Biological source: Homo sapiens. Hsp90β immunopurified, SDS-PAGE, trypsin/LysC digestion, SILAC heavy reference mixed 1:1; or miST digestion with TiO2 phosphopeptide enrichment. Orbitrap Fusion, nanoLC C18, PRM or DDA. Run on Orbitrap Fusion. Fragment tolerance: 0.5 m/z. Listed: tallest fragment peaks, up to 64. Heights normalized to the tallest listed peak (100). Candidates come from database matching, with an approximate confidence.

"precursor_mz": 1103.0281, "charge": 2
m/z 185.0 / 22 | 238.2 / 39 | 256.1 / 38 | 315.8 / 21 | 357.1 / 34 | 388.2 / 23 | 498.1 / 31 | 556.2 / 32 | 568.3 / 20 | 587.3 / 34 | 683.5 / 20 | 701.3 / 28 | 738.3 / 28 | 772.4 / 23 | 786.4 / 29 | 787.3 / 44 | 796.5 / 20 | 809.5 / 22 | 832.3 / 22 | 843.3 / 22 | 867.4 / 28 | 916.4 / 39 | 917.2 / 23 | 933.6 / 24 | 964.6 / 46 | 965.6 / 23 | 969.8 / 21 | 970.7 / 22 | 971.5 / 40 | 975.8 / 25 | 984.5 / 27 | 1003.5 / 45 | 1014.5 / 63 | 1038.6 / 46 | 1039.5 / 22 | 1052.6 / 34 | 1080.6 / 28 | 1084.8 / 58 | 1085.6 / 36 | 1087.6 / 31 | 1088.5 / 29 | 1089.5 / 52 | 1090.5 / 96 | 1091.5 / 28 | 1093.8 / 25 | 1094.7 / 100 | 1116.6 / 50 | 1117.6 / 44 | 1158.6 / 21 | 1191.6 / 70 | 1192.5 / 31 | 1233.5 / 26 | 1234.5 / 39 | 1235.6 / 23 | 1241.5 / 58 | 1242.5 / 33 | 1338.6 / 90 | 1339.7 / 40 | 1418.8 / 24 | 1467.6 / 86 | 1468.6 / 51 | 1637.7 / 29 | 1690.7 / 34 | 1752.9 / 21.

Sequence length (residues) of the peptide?
Length: 21 residues.

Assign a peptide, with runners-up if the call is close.
TK[Label:13C(6)15N(2)]SENGLEFTSSGSANTETTK[Label:13C(6)15N(2)] (near certain, 99%)

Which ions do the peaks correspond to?
238.2 -> b2 | 256.1 -> y2 | 357.1 -> y3 | 568.3 -> b5 | 587.3 -> y5 | 701.3 -> y6 | 738.3 -> b7 | 772.4 -> y7 | 867.4 -> b8 | 916.4 -> y9 | 984.5 -> y19^2+ | 1003.5 -> y10 | 1014.5 -> b9 | 1052.6 -> y20^2+ | 1090.5 -> y11 | 1091.5 -> y11 M+1 | 1093.8 -> parent-H2O^2+ | 1191.6 -> y12 | 1192.5 -> y12 M+1 | 1338.6 -> y13 | 1339.7 -> y13 M+1 | 1467.6 -> y14 | 1468.6 -> y14 M+1 | 1637.7 -> y16